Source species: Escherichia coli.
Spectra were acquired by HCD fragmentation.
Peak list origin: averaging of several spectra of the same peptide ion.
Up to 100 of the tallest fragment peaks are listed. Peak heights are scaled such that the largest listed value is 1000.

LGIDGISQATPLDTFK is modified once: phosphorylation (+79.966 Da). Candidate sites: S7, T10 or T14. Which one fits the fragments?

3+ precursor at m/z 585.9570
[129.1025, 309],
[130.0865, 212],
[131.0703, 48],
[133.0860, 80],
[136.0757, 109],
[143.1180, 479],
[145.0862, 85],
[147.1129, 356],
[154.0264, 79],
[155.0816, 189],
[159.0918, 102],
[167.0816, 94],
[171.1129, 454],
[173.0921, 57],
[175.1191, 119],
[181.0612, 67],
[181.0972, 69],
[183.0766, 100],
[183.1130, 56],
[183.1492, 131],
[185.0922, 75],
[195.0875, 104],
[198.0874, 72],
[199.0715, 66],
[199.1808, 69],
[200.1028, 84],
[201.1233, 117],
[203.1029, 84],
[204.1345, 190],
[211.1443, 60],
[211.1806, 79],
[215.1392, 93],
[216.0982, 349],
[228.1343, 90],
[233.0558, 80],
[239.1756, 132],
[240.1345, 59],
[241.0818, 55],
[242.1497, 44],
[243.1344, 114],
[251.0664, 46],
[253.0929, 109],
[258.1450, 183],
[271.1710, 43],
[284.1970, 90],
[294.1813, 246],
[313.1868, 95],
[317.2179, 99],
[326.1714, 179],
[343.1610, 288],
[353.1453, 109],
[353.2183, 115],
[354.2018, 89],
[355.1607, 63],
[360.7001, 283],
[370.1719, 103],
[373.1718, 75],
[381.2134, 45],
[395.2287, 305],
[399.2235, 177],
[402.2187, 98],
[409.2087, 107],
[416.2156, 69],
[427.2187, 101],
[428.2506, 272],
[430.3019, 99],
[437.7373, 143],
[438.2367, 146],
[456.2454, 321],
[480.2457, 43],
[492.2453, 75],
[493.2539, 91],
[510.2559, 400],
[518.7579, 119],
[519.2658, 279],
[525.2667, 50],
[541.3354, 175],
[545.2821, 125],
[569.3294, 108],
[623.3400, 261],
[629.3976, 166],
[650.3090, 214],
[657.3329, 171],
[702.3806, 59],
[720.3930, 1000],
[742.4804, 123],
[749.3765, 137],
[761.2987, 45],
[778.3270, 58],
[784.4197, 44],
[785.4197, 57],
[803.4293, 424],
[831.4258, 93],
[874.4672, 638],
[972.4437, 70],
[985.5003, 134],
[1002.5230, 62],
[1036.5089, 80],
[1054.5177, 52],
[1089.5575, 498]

Localized to T10: LGIDGISQAT[Phospho]PLDTFK. The ion evidence from b8 at 784.4197 and y8 at 972.4437 matches a modified T10 and not a modification on S7. Putting the modification on T10 matches y3 at 395.2287, y4 at 510.2559 and y6 at 720.3930; putting it on T14 does not.

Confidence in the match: very strong, 99%
Labelled peaks: 147.1129 is y1; 294.1813 is y2; 395.2287 is y3; 510.2559 is y4; 623.3400 is y5; 720.3930 is y6; 360.7001 is y6^2; 972.4437 is y8; 171.1129 is b2; 284.1970 is b3; 399.2235 is b4; 456.2454 is b5; 569.3294 is b6; 784.4197 is b8; 129.1025 is y1-H2O; 130.0865 is y1-NH3; 492.2453 is y4-H2O; 702.3806 is y6-H2O; 803.4293 is y7-H3PO4; 402.2187 is y7-H3PO4^2; 874.4672 is y8-H3PO4; 437.7373 is y8-H3PO4^2; 1002.5230 is y9-H3PO4; 1089.5575 is y10-H3PO4; 545.2821 is y10-H3PO4^2; 381.2134 is b4-H2O; 438.2367 is b5-H2O; 143.1180 is a2; 428.2506 is a5; 541.3354 is a6; 183.1130 is int. IS-H2O; 183.1492 is int. PL-CO; 198.0874 is int. SQ-H2O; 200.1028 is int. QA; 201.1233 is int. IS; 211.1443 is int. PL; 216.0982 is int. SQ; 240.1345 is int. GIS-H2O; 258.1450 is int. GIS; 326.1714 is int. PLD; 343.1610 is int. GIDG; 373.1718 is int. DGIS; 427.2187 is int. PLDT